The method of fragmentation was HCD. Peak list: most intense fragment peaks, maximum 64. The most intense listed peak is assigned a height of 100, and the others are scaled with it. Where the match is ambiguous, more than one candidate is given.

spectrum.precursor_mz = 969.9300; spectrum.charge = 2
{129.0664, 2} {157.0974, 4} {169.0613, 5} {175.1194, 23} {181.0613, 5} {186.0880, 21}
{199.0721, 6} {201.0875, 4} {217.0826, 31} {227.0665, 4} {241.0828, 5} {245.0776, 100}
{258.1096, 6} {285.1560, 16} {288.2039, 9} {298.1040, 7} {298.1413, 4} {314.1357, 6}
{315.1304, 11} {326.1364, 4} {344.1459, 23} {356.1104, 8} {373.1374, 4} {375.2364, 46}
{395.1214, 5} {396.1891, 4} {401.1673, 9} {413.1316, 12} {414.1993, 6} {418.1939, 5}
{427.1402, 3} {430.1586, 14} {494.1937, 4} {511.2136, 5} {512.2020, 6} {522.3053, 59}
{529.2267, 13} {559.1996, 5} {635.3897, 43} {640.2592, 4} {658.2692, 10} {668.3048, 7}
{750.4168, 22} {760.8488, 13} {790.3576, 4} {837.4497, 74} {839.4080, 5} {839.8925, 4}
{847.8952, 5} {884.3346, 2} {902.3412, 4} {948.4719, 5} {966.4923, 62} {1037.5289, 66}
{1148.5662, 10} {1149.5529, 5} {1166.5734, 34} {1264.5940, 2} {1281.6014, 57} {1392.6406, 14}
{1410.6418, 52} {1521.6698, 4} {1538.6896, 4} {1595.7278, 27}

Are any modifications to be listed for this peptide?
No, none.

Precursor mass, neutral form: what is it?
Multiplying (m/z − 1.00728) by 2 gives a neutral mass of 1937.845 Da.

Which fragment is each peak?
y1 +R at 175.1194, y2 +I at 288.2039, y3 +S at 375.2364, y4 +F at 522.3053, y5 +I at 635.3897, y6 +D at 750.4168, y7 +S at 837.4497, y8 +E at 966.4923, y9 +A at 1037.5289, y10 +E at 1166.5734, y11 +D at 1281.6014, y12 +E at 1410.6418, y13 +Q at 1538.6896, y14 +G at 1595.7278, y15 2+ +V at 847.8952, b2 +DE at 245.0776, b3 +V at 344.1459, b4 +G at 401.1673, b5 +Q at 529.2267, b6 +E at 658.2692, b8 +DE at 902.3412, y10-H2O at 1148.5662, y10-NH3 at 1149.5529, y12-H2O at 1392.6406, y13-NH3 at 1521.6698, y13-H2O 2+ at 760.8488, b2-H2O at 227.0665, b3-H2O at 326.1364, b5-H2O at 511.2136, b5-NH3 at 512.2020, b6-H2O at 640.2592, b8-H2O at 884.3346, a2 at 217.0826, int(VG) at 157.0974, int(GQ) at 186.0880, int(EA) at 201.0875, int(QE) at 258.1096, int(VGQ) at 285.1560, int(GQE) at 315.1304, int(QED) at 373.1374, int(EVGQ) at 414.1993, int(GQED) at 430.1586

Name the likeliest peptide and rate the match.
- DEVGQEDEAESDIFSIR | 90%